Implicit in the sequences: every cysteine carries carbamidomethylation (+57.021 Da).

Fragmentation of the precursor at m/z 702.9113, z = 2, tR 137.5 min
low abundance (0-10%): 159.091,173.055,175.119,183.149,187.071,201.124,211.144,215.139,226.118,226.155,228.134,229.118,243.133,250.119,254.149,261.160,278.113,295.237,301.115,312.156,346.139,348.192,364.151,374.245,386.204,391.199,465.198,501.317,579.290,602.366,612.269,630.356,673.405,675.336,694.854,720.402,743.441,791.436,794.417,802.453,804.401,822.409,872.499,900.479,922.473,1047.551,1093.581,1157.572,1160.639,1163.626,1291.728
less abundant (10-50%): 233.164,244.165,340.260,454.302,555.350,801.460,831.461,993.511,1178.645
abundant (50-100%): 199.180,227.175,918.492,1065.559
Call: ILIFSEFTPLPK (99%)
PTMs: none; Elemental formula: C70H109N13O17; Calculated monoisotopic mass: 1403.8064 Da; Mass error: +1.1 ppm; Cleavages seen: 8 of 11; Protein: Hemolysin (hly3, O66507)
Fragment matches: 183.149 int PL-CO, 199.180 a(2), 211.144 int PL, 226.155 y(2)-H2O, 227.175 b(2), 233.164 int IF-CO, 244.165 y(2), 261.160 int IF, 340.260 b(3), 346.139 int FSE-H2O, 348.192 int IFS, 364.151 int FSE, 374.245 int LIF, 454.302 y(4), 465.198 int SEFT, 555.350 y(5), 831.461 y(7), 900.479 y(8)-H2O, 918.492 y(8), 1047.551 y(9)-H2O, 1065.559 y(9), 1160.639 y(10)-H2O, 1178.645 y(10), 1291.728 y(11)

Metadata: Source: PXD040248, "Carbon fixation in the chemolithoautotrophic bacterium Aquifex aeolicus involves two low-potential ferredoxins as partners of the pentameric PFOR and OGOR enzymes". This sample is of Aquifex aeolicus origin. Conditions of this sample: strain: VF5; material: cells; medium: SME mineral medium with thiosulfate under H2/CO2; time: late exponential phase; extract: total protein extract (5% SDS), S-Trap digestion. Proteins were proteolysed with trypsin. Instrument: Q Exactive (fragmentation by HCD).